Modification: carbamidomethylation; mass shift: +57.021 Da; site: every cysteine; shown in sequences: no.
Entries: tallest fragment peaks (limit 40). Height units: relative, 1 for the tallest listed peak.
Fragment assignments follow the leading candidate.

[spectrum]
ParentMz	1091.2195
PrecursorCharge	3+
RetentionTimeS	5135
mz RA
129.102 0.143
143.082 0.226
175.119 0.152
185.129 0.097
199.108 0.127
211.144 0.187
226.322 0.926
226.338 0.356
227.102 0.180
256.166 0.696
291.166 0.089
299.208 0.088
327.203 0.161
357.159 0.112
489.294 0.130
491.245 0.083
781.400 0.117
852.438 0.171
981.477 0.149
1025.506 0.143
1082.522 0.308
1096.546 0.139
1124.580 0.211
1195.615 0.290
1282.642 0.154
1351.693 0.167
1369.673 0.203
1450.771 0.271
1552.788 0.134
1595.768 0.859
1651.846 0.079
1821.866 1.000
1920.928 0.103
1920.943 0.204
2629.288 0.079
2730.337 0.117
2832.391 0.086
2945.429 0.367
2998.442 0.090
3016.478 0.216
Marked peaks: 175.12 [y(1)+] | 489.29 [y(3)+] | 781.40 [y(5)+] | 852.44 [y(6)+] | 981.48 [y(7)+] | 491.25 [y(7)++] | 1082.52 [y(8)+] | 1195.62 [y(9)+] | 1282.64 [y(10)+] | 1369.67 [y(11)+] | 1595.77 [y(13)+] | 1821.87 [y(15)+] | 1920.93 [y(16)+] | 2629.29 [y(22)+] | 2730.34 [y(23)+] | 2945.43 [y(26)+] | 3016.48 [y(27)+] | 143.08 [b(2)+] | 256.17 [b(3)+] | 327.20 [b(4)+] | 1351.69 [b(14)+] | 1450.77 [b(15)+] | 2998.44 [y(27)-H2O+] | 299.21 [a(4)+] | 185.13 [internal AL] | 199.11 [internal PE-CO] | 227.10 [internal PE]
Hits:
1) AALAGGTTMIIDHVVPEPESSLTEAYEKWR [high, 99%]
Monoisotopic mass: 3270.6231 Da | Explained intensity: 70% | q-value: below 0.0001 | Source protein: Dihydropyrimidinase-related protein 3 (Dpysl3, Q62952) | Location: 95-124 | Taxon: Rattus norvegicus

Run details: Species: Rattus norvegicus. Experimental condition: strain: Brown Norway; material: visual cortex; treatment: orchiectomy. enzyme=trypsin. The instrument used was Orbitrap Exploris 480.